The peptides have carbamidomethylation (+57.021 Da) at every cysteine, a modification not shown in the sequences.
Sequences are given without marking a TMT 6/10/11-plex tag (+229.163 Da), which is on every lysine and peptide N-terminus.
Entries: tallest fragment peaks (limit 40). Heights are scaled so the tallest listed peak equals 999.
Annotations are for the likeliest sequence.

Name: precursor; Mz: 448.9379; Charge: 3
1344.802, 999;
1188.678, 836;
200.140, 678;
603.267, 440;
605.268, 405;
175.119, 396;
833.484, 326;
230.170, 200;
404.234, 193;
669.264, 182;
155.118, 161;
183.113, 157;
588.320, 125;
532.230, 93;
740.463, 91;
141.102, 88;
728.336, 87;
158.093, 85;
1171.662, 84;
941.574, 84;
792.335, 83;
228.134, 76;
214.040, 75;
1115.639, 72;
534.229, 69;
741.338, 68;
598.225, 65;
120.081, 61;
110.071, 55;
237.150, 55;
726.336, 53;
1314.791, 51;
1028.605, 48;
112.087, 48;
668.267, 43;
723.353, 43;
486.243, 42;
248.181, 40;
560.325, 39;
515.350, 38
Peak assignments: {"y1 +R": 175.119, "y6": 941.574, "y7 +S": 1028.605, "b2 +SS": 404.234, "b4 +PS": 588.320, "y1-NH3": 158.093, "y2-NH3": 515.350, "y4-NH3": 740.463, "a4": 560.325, "p": 1344.802, "Imm-R-NH3": 112.087, "intact tag": 230.170}
Likeliest peptide: SSPSPQKR (high)
Chemical formula: C52[13C]8H103N15[15N]2O17; Backbone bonds with an ion: 4 of 7; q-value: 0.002; Protein: AP-3 complex subunit delta-1 (AP3D1, O14617); Neutral mass: 1343.792 Da; Residues whose order the peaks leave open: P3-S4, P5-K7

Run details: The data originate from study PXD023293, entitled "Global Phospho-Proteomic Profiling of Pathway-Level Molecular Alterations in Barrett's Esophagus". Species: Homo sapiens. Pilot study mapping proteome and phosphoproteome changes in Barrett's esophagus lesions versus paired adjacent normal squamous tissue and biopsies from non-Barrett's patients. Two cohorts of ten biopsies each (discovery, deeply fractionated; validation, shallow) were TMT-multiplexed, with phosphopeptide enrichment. The sample: material: esophageal biopsy; multiplexed: Barrett's esophagus, paired adjacent normal and non-Barrett's control biopsies. Cleaved with trypsin. Instrument for these spectra: Q Exactive HF-X. Fragment peaks have been charge-reduced to 1+ wherever their charge could be determined.